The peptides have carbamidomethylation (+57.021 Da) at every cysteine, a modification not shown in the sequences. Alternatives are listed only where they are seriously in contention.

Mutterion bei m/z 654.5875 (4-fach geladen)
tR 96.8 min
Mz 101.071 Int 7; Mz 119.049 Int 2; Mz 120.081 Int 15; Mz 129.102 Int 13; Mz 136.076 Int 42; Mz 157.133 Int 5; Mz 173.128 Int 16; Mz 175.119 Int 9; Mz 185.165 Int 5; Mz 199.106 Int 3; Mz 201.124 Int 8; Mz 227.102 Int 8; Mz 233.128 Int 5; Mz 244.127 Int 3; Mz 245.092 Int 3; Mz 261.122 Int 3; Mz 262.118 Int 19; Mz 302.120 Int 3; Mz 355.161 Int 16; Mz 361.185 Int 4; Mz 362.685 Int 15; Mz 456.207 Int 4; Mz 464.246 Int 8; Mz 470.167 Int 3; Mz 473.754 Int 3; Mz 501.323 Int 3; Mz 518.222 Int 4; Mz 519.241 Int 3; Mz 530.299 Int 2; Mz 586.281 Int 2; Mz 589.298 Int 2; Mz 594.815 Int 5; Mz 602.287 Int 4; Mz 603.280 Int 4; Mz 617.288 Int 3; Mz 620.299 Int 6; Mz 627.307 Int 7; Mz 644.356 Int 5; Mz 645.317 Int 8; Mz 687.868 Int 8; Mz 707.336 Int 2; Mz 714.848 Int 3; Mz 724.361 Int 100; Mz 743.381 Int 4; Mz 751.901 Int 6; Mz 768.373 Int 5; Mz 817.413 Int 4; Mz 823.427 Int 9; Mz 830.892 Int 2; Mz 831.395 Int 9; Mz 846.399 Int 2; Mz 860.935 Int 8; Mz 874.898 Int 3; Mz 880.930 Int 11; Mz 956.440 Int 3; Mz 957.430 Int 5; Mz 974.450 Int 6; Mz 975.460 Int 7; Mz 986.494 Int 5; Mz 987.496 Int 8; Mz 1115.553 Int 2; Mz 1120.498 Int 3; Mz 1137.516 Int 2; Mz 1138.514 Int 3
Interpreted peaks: 175.12 [y1]; 501.32 [y4]; 473.75 [y9++]; 530.30 [y10++]; 594.82 [y11++]; 644.36 [y12++]; 687.87 [y13++]; 751.90 [y14++]; 817.41 [y15++]; 860.94 [y16++]; 768.37 [y21+++]; 743.38 [y14-NH3++]; 157.13 [a2]; 101.07 [immonium Q]
Putative peptide: ALKPPCDLSMQSVEIAGTTDGIRR (high)
Bond coverage: 11 of 23 | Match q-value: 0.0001 | Neutral mass: 2614.321 Da | Stretches of unproven order: A1-K3, P4-L8, A16-D20, G21-R23
Probably co-isolated: FNVSATPEQYVPYSTTR (3+, m/z 653.99): 262.12 [b2]; 361.19 [b3]; 464.25 [y4]; 620.30 [b6]; 627.31 [y5]; 724.36 [y6]; 823.43 [y7]; 846.40 [b8]; 974.45 [b9]; 986.49 [y8]; 1137.52 [b10]

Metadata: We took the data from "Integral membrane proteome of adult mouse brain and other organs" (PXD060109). The sample under study is from Mus musculus. Sample details: genotype: wild type; material: spleen; extract: integral membrane fraction (carbonate-extracted); time: adult. Digestion protease: trypsin.